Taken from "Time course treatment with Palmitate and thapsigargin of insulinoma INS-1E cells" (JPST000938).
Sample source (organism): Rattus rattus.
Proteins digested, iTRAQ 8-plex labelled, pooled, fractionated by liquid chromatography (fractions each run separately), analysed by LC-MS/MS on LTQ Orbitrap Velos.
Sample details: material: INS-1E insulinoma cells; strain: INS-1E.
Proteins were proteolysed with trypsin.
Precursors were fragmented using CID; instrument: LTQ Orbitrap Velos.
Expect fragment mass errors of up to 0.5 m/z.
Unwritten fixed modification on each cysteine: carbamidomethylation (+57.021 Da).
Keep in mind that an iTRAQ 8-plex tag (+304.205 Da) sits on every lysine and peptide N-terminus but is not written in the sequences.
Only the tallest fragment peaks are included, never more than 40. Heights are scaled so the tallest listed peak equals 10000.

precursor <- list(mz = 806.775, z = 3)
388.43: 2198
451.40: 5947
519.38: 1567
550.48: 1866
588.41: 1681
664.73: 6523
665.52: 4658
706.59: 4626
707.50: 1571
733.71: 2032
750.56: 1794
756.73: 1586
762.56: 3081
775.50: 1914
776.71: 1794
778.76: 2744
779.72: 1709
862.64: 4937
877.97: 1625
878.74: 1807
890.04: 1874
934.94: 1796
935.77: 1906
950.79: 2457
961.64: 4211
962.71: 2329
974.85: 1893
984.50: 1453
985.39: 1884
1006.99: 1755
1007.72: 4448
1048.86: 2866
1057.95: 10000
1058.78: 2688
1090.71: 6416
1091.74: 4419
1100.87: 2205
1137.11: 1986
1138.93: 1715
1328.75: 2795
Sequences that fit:
1) TITLEVEPSDTIENVK, carrying a sodium ion in place of a proton (+21.982 Da) at an undetermined site (0.90)
Ion assignments: 451.40 (y1) | 519.38 (b2) | 550.48 (y2) | 664.73 (y9²⁺ or y3) | 706.59 (b10²⁺) | 733.71 (b4) | 775.50 (y4-H2O) | 862.64 (b5) | 877.97 (b13²⁺) | 934.94 (b14²⁺) | 950.79 (y14²⁺) | 961.64 (b6) | 962.71 (b6 M+1) | 984.50 (b15²⁺) | 1006.99 (y15²⁺) | 1007.72 (y6) | 1090.71 (b7) | 1091.74 (b7 M+1) | 1328.75 (y9)